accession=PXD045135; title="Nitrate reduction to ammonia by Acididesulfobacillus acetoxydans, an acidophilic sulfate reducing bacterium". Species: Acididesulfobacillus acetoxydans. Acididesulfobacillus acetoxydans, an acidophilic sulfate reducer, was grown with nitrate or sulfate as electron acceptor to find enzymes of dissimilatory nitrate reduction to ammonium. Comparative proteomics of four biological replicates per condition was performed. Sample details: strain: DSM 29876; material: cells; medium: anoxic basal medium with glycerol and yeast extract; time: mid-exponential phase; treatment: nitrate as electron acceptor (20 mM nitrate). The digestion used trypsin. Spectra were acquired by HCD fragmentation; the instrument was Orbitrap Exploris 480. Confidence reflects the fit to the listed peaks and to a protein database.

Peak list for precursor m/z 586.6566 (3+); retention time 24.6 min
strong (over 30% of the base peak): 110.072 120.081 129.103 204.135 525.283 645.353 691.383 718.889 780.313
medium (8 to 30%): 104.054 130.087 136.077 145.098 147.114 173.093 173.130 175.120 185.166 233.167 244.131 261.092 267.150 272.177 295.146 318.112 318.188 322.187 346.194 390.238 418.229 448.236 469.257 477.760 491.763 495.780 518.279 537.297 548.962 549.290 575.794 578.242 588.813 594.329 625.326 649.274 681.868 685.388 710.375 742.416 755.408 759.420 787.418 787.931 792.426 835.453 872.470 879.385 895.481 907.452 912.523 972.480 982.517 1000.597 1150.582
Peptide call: LAHFIGEFRQEALAR, 0.90
Elemental formula: C80H124N24O21
Theoretical neutral mass: 1756.9373 Da
Mass error: +6.1 ppm
Cleavages seen: 7 of 14
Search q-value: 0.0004
From protein: Polyribonucleotide nucleotidyltransferase (pnp, A0A8S0WH99)
Taxon: Acididesulfobacillus acetoxydans
Neutral mass: 1756.948 Da
Order not shown by the fragments: G6-E7, F8-A14
Fragment ions: 110.072 = Imm-H | 120.081 = Imm-F | 175.120 = y1 | 322.187 = b3 | 469.257 = b4 | 495.780 = y8^2 | 525.283 = y13^3 | 548.962 = y14^3 | 588.813 = y10^2 | 645.353 = y11^2 | 710.375 = y12-17^2 | 718.889 = y12^2 | 787.418 = y13^2 | 792.426 = b14^2
Probably co-isolated: SKGPHGVTAFLVDKDTPGFSVGK [z=4] - 147.114 = y1 | 204.135 = y2 | 390.238 = y4 | 594.329 = y6 | 691.383 = y7 | 907.452 = y9 | 982.517 = b10 | 1150.582 = y11